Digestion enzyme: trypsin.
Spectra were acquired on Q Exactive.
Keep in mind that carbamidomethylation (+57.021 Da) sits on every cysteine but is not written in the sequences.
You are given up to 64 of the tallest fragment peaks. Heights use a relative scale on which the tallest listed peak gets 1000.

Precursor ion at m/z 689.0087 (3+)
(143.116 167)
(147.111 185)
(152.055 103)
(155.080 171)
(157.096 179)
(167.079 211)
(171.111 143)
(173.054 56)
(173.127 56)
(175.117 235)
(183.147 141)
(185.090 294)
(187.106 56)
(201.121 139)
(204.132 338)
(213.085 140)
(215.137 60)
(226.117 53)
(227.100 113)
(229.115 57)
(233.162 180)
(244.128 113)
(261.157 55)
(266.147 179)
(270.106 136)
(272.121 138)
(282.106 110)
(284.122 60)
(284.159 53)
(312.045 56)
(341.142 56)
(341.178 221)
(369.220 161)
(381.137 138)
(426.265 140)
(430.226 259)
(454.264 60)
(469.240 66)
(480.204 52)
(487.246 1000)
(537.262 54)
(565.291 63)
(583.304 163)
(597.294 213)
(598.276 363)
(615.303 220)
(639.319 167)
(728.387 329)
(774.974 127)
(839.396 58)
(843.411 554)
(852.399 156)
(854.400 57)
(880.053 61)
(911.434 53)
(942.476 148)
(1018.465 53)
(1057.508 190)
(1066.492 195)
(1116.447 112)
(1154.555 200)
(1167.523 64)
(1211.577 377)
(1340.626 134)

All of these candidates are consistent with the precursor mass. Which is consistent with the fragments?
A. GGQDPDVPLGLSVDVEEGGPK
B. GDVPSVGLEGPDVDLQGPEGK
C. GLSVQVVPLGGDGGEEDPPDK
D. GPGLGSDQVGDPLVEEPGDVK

B - GDVPSVGLEGPDVDLQGPEGK.

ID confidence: firm, 99%
Ions assigned:
y1 +K: 147.111
y2 +G: 204.132
y4 +PE: 430.226
y5 +G: 487.246
y5^2: 244.128
y6 +Q: 615.303
y7 +L: 728.387
y8 +D: 843.411
y9 +V: 942.476
y10 +D: 1057.508
y11 +P: 1154.555
y12 +G: 1211.577
y13 +E: 1340.626
b2 +GD: 173.054
b3 +V: 272.121
b10: 911.434
y2-17: 187.106
y5-18: 469.240
y6-18: 597.294
y6-17: 598.276
b6-18: 537.262
GL-28 internal: 143.116
GP internal: 155.080
VG internal: 157.096
PS-18 internal: 167.079
GL internal: 171.111
PS internal: 185.090
DL-28 internal: 201.121
PD internal: 213.085
PE internal: 227.100
DL internal: 229.115
VPS-18 internal: 266.147
GPD internal: 270.106
EGP internal: 284.122
VPS internal: 284.159
GPEG internal: 341.142
PSVG internal: 341.178
PSVGL internal: 454.264
PSVGLE internal: 583.304